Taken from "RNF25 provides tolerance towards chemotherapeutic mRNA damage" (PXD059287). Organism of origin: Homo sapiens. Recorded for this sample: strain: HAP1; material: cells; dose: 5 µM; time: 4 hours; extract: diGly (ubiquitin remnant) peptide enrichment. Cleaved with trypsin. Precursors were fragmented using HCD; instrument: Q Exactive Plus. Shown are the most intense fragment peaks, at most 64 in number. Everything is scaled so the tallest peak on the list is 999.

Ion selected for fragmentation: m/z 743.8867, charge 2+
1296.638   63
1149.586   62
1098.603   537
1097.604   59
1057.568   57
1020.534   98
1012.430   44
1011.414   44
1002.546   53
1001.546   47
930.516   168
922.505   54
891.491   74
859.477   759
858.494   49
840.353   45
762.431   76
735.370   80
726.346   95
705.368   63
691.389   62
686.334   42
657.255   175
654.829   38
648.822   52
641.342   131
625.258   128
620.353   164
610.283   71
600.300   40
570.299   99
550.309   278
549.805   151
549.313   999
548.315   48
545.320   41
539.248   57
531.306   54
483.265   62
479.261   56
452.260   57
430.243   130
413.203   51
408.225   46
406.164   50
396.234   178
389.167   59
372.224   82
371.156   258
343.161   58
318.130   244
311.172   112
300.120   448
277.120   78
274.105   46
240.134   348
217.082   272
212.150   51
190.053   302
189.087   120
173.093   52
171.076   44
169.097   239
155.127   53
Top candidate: SETAPAAPAAAPPAEK[Label:13C(6)15N(2)]
P(correct): 99%
Molecular formula: C58[13C]6H103N15[15N]2O23
Intensity explained: 67%
Bond coverage: 12 of 15
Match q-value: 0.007
From protein: Histone H1.2 (H1-2, P16403)
Protein positions: 2-17
Residues whose order the peaks leave open: S1-E2, P13-E15
Annotated peaks: [(155.127, "y1"), (452.260, "y4"), (549.313, "y5"), (620.353, "y6"), (691.389, "y7"), (762.431, "y8"), (859.477, "y9"), (430.243, "y9^2"), (930.516, "y10"), (1001.546, "y11"), (1098.603, "y12"), (549.805, "y12^2"), (217.082, "b2"), (318.130, "b3"), (389.167, "b4"), (531.306, "y5-H2O"), (300.120, "b3-H2O"), (371.156, "b4-H2O"), (539.248, "b6-H2O"), (610.283, "b7-H2O"), (189.087, "a2"), (735.370, "precursor-NH3^2"), (169.097, "AP internal"), (173.093, "TA internal"), (240.134, "APA internal"), (311.172, "APAA internal"), (408.225, "PAAPA internal"), (479.261, "PAAPAA internal"), (1002.546, "y11 isotope")]